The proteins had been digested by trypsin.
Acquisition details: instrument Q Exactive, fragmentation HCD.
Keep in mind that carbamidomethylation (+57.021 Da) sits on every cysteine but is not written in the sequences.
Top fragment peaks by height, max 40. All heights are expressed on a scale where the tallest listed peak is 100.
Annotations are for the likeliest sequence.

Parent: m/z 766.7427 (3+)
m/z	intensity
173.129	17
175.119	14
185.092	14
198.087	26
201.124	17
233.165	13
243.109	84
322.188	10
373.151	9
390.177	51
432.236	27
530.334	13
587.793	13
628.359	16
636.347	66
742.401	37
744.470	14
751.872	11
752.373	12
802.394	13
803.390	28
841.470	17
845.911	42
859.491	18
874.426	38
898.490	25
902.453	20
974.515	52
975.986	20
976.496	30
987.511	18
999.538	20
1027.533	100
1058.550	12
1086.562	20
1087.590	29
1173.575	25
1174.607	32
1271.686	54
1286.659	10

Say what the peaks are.
175.119: y1+, 530.334: y4+, 859.491: y7+, 974.515: y8+, 1271.686: y11+, 636.347: y11++, 432.236: b3+, 628.359: b5+, 742.401: b6+, 841.470: b7+, 898.490: b8+, 1027.533: b9+, 999.538: a9+, 173.129: int(SI-CO), 185.092: int(PS), 201.124: int(SI)

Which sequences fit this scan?
1) RFQPVNVGEPSIDDTIEILR	99%